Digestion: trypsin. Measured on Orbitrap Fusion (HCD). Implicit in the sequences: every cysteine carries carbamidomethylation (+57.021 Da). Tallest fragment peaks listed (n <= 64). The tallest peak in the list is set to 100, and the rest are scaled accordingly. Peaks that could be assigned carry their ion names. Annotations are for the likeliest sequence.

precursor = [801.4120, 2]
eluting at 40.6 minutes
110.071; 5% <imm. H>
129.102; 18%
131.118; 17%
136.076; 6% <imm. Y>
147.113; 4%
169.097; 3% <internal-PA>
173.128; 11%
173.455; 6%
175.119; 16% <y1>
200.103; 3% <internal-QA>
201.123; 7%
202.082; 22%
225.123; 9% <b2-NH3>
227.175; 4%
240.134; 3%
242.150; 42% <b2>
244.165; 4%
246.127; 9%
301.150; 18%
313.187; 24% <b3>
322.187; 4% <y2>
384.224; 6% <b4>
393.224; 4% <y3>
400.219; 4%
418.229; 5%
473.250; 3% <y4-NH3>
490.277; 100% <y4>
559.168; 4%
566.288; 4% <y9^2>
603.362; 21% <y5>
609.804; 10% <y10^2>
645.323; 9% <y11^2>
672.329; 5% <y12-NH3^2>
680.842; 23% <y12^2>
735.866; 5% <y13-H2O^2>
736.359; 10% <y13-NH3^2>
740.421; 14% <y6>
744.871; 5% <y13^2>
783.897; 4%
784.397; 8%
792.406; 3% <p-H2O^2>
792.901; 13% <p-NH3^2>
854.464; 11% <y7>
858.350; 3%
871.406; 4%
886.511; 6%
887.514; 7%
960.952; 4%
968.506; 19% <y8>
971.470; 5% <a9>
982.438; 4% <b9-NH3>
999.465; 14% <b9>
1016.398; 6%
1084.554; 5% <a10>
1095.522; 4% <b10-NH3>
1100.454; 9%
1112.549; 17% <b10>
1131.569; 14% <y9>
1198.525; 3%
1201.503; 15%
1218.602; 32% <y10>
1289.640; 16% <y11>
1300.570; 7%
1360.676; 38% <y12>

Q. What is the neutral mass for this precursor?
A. In daltons, 1600.809, from (m/z − 1.00728) × 2.

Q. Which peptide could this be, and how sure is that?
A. LQAASYNNHLPAFR 0.99

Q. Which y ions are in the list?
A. y1, y2, y3, y4, y5, y6, y7, y8, y9, y10, y11, y12 and y13.

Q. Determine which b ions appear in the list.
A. b2, b3, b4, b9 and b10.

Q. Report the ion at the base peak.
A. m/z 490.277 = y4; the last 4 residues (PAFR), charge 1+.